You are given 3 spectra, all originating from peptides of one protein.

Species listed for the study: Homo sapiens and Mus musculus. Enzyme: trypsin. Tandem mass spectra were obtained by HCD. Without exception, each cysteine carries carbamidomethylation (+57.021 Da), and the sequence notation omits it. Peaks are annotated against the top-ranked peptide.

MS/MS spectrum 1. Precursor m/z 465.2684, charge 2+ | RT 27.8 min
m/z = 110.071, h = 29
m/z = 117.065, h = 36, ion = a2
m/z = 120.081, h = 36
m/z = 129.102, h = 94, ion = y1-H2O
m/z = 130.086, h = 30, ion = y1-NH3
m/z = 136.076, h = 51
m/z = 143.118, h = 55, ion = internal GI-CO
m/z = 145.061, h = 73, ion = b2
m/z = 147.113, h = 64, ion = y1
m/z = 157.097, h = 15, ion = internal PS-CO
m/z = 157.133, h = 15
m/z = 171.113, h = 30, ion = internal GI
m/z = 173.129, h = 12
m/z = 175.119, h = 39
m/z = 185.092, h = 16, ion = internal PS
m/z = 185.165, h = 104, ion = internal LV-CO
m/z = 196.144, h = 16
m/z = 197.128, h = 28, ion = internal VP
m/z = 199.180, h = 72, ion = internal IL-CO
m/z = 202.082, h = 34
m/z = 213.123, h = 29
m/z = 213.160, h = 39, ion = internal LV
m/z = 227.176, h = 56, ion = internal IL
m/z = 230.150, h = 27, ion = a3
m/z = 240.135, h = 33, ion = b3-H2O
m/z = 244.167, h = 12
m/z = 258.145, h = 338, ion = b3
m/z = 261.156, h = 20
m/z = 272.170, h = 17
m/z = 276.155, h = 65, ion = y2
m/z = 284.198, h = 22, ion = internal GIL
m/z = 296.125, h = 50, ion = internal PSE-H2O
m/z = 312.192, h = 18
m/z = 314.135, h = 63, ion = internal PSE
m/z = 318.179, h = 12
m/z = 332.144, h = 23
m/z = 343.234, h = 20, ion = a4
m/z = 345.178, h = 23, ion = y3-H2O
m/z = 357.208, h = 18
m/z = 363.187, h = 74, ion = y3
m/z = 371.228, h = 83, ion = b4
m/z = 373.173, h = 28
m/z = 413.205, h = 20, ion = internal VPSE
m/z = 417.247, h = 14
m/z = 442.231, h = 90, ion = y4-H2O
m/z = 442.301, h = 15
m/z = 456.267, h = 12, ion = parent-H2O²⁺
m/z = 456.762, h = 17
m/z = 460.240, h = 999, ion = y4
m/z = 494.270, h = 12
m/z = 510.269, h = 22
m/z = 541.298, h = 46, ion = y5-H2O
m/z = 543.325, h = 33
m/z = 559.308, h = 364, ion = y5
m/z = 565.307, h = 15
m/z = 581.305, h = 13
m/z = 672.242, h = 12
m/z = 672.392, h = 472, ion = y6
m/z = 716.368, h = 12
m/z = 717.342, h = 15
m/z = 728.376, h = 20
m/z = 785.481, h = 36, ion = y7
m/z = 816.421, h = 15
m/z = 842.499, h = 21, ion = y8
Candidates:
1) SGILVPSEK 0.99

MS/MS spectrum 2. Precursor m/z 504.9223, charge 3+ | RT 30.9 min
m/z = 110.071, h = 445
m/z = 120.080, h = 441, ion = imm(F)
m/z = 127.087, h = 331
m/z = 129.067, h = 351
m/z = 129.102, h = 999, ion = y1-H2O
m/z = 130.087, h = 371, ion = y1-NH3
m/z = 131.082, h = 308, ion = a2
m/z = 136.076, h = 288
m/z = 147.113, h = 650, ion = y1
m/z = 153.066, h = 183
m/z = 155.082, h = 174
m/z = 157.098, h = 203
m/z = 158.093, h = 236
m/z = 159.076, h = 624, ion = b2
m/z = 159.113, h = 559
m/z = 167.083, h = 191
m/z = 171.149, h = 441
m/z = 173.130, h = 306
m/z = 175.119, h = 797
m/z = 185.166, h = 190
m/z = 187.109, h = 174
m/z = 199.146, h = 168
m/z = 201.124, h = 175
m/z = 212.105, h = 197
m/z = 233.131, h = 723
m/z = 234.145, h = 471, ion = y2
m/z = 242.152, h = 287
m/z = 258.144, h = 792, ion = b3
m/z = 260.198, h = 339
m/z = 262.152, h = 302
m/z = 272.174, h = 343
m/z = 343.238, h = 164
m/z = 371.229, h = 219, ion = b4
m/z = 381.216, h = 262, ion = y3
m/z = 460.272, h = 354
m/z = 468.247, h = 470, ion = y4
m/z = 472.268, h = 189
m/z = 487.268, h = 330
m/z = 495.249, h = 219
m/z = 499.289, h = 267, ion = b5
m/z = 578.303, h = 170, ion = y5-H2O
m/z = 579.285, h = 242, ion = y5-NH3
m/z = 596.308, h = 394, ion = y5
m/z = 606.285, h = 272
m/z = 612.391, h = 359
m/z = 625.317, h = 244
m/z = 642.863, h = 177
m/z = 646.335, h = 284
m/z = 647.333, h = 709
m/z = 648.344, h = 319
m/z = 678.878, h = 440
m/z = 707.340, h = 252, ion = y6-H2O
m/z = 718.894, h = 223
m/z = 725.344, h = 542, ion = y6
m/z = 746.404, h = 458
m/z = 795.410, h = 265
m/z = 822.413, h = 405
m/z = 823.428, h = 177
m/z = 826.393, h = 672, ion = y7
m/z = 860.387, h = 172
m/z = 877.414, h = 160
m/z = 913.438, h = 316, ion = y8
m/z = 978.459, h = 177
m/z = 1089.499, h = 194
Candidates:
1) TGVIQTSTEQSFSK 0.99

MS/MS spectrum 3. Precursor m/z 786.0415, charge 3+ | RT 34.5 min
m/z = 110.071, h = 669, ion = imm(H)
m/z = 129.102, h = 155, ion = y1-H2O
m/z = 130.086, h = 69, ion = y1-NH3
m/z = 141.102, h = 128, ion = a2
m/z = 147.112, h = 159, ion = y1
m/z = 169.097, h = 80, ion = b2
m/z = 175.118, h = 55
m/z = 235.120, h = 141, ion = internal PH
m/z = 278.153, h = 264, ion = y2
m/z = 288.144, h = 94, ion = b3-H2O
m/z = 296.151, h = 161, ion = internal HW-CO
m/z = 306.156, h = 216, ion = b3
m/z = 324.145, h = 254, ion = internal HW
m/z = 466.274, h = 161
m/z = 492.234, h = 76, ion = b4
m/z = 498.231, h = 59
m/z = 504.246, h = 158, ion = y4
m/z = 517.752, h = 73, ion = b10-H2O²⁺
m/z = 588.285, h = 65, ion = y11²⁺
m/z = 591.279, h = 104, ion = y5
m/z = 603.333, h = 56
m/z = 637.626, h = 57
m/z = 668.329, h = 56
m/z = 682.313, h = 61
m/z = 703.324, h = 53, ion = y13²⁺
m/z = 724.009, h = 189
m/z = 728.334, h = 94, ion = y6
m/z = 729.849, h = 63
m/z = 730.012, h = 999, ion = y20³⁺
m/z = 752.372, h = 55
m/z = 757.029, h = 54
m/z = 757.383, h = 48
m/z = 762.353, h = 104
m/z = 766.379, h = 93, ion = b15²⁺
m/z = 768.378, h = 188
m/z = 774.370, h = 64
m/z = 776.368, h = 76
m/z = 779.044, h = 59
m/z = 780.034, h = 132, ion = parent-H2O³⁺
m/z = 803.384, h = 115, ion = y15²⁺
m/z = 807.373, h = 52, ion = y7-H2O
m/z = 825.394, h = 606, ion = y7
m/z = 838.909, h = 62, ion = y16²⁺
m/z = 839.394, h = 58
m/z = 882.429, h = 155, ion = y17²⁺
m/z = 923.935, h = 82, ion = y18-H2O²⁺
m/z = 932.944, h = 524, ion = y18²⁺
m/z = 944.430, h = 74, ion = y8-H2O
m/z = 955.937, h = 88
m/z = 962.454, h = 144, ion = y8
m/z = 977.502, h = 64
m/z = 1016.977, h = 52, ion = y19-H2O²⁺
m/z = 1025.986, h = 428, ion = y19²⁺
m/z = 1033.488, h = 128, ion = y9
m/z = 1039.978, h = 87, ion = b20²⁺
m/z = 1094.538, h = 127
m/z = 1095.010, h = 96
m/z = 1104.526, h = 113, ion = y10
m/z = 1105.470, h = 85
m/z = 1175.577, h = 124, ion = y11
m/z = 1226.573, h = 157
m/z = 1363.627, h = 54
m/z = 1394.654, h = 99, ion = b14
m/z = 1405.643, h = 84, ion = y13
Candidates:
1) APHWTSASLTEAAAHPHSPEMK 0.99

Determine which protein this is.
Microtubule-associated protein 2 (Map2, P20357, Mus musculus).